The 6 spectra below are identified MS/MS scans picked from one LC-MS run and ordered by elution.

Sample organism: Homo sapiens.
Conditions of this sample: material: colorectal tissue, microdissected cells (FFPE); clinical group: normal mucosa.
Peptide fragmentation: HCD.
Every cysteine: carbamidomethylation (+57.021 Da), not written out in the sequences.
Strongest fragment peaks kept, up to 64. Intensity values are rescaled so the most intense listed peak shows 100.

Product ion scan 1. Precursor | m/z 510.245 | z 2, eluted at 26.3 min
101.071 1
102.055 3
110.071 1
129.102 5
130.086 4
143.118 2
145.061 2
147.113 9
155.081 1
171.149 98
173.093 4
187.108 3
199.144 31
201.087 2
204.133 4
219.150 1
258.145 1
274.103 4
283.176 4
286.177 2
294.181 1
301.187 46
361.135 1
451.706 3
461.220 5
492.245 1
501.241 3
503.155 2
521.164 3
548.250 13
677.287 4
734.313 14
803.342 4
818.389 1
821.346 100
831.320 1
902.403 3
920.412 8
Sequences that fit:
#1 VVSGESCPGK (confidence 99%)
Peaks accounted for:
E immonium 102.055
y1-18 129.102
y1-17 130.086
int(SG) 145.061
y1 147.113
int(PG) 155.081
a2 171.149
y2-17 187.108
b2 199.144
y2 204.133
int(SGE) 274.103
y3-18 283.176
b3 286.177
y3 301.187
int(SGES) 361.135
y9-18^2 451.706
y4 461.220
parent-18^2 501.241
y5 548.250
y6 677.287
y7 734.313
y8-18 803.342
y8 821.346
y9-18 902.403
y9 920.412

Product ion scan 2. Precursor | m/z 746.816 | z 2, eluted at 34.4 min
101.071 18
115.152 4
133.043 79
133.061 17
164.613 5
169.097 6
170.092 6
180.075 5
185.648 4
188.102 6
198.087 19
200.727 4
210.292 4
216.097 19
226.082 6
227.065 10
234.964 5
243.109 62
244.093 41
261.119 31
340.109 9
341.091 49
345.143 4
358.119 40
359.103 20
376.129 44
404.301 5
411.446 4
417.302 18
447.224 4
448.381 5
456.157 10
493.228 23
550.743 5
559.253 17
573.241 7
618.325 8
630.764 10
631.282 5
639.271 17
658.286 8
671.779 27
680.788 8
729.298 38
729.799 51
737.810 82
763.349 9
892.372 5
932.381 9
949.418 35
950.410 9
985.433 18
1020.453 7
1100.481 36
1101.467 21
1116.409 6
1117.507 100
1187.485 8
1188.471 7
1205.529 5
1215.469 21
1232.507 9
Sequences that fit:
#1 QSCPAGERCSVQN (confidence 99%)
Peaks accounted for:
a1 101.071
C(cam) immonium 133.043
y1 133.061
int(PA) 169.097
a2 188.102
b2-18 198.087
b2 216.097
y2-18 243.109
y2-17 244.093
y2 261.119
b3-18 358.119
b3-17 359.103
b3 376.129
y4 447.224
b4-17 456.157
y10-17^2 550.743
y10^2 559.253
y11-17^2 630.764
y11^2 639.271
b12-18^2 671.779
b12^2 680.788
parent-18^2 737.810
y6 763.349
y8-17 932.381
y8 949.418
y9 1020.453
y10-17 1100.481
b10-17 1116.409
y10 1117.507
b11-17 1215.469
b11 1232.507

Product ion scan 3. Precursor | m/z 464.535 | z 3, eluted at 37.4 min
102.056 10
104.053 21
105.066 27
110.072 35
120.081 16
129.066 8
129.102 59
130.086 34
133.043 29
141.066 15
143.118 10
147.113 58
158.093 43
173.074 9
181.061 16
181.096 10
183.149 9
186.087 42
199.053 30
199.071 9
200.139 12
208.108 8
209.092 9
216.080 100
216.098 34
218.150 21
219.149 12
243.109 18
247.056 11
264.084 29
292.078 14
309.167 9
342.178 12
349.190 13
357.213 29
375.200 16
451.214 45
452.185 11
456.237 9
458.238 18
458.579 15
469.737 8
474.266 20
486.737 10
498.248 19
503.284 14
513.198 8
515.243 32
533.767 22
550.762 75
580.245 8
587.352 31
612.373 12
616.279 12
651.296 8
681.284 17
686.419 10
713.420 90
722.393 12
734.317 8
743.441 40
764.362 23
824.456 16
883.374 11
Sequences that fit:
#1 CMAGAHDQATMAK (confidence 99%)
Peaks accounted for:
M immonium 104.053
H immonium 110.072
y1-18 129.102
y1-17 130.086
a1 133.043
y1 147.113
y2-18 200.139
y2 218.150
a2 264.084
b2 292.078
y3 349.190
y8^2 451.214
y9^2 486.737
b10-18^2 513.198
y10^2 515.243
y11^2 550.762
y12^2 616.279
y7 764.362

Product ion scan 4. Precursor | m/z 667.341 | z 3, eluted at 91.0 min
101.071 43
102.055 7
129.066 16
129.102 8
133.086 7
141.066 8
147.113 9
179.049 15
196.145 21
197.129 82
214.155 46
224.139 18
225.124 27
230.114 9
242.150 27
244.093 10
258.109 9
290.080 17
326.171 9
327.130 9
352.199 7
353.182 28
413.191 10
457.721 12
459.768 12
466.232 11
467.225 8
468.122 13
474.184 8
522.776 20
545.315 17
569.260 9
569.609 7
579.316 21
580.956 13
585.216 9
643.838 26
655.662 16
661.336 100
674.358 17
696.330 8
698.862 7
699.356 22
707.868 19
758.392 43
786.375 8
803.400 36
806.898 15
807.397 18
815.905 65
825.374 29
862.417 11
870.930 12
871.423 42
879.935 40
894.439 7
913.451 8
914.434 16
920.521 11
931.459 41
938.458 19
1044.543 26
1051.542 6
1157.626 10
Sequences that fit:
#1 QLQDTQELLQEENRQK (confidence 99%)
Peaks accounted for:
a1 101.071
E immonium 102.055
y1-18 129.102
y1 147.113
a2 214.155
b2-18 224.139
b2-17 225.124
int(TQ) 230.114
b2 242.150
int(QD) 244.093
int(QE) 258.109
b3-18 352.199
b3-17 353.182
y7-17^2 457.721
y7^2 466.232
b4-18 467.225
int(DTQE) 474.184
y8^2 522.776
y4 545.315
b5-17 569.260
y9^2 579.316
y10^2 643.838
parent-18^3 661.336
y5 674.358
b6-18 696.330
y11-18^2 698.862
y11-17^2 699.356
y11^2 707.868
y12^2 758.392
y6-17 786.375
y6 803.400
y13-18^2 806.898
y13-17^2 807.397
y13^2 815.905
b7-18 825.374
y14-18^2 870.930
y14-17^2 871.423
y14^2 879.935
y7-18 913.451
y7-17 914.434
y7 931.459
b8-18 938.458
y8 1044.543
b9-18 1051.542
y9 1157.626

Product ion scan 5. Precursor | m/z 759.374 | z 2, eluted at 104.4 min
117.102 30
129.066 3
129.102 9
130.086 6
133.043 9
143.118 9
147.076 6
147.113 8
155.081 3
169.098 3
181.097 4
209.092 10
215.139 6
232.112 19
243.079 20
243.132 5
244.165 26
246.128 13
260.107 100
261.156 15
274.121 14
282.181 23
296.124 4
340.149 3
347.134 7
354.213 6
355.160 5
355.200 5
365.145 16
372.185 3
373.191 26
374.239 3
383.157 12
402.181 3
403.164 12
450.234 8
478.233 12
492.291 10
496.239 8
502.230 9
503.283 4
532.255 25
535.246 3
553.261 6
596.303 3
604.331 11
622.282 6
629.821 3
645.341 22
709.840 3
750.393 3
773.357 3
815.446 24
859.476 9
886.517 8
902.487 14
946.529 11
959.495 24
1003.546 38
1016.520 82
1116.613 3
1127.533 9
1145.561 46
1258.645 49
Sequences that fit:
#1 VCLEGGSGIICQPK (confidence 99%)
Peaks accounted for:
y1-18 129.102
y1-17 130.086
C(cam) immonium 133.043
y1 147.113
int(LE-28) 215.139
a2 232.112
int(LE) 243.132
y2 244.165
int(CL-28) 246.128
b2 260.107
int(CL) 274.121
y3-18 354.213
y3-17 355.200
b3 373.191
int(ICQ) 402.181
int(CLE) 403.164
b4 502.230
y4 532.255
y12^2 629.821
y5 645.341
y13^2 709.840
y7 815.446
y8 902.487
y9 959.495
y10 1016.520
y11 1145.561
y12 1258.645
Probable co-eluting peptide: EPSSLGSVGVTEINK, 2+, precursor 758.90. Ions: y2 261.156, y3 374.239, y4 503.283, y5 604.331, y10 1003.546

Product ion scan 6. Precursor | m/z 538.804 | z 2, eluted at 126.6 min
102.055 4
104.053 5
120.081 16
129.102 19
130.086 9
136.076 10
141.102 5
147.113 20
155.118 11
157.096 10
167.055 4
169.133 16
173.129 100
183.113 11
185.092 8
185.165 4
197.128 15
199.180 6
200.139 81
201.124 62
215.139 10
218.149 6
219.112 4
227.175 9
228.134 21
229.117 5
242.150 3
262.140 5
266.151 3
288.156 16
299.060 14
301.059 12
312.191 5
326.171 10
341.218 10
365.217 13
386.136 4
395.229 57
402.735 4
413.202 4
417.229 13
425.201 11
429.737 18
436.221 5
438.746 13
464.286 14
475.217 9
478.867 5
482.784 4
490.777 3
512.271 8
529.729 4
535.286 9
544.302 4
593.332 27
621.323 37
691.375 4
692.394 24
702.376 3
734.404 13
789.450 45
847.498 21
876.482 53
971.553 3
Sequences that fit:
#1 SLSPVEVFAK (confidence 99%)
Peaks accounted for:
E immonium 102.055
F immonium 120.081
y1-18 129.102
y1-17 130.086
y1 147.113
int(SP-28) 157.096
int(PV-28) 169.133
a2 173.129
b2-18 183.113
int(SP) 185.092
int(PV) 197.128
y2-18 200.139
b2 201.124
y2 218.149
int(FA) 219.112
int(VE) 229.117
b3 288.156
int(PVE) 326.171
y3 365.217
y7^2 395.229
int(SPVE) 413.202
y8-18^2 429.737
y8^2 438.746
y4 464.286
y5 593.332
y6 692.394
y7 789.450
y8 876.482
y9-18 971.553